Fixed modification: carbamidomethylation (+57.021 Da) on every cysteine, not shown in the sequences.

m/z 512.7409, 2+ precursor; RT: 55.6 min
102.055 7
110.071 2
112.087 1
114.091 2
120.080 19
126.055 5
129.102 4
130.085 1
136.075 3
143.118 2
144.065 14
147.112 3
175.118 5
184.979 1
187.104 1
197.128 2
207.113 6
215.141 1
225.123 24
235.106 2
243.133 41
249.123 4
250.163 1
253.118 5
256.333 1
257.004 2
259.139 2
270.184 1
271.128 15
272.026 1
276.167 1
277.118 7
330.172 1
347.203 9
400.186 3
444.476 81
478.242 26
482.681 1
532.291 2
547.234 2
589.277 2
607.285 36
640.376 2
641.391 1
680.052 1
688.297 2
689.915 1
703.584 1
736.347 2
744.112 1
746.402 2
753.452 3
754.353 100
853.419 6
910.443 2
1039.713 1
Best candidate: [Acetyl]-EVFEMATR (confidence 0.99)
Chemical formula: C44H69N11O15S | Calculated monoisotopic mass: 1023.4695 Da | Intensity explained: 65% | Cleavages seen: 7 of 7 | Order not shown by the fragments: none
Marked peaks:
754.35 y(6)
243.13 a(2)
607.29 y(5)
478.24 y(4)
120.08 imm(F)
271.13 b(2)
144.07 a(1)
347.20 y(3)
277.12 FE internal
102.06 imm(E)
853.42 y(7)
175.12 y(1)
253.12 b(2)-H2O
249.12 FE-CO internal
400.19 b(3)-H2O
736.35 y(6)-H2O
589.28 y(5)-H2O
547.23 b(4)
259.14 y(2)-NH3
276.17 y(2)
330.17 y(3)-NH3
112.09 imm(R-NH3)

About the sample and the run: The biological source of the sample is Homo sapiens. Digestion of the proteins employed trypsin. The peptide ions were fragmented by HCD.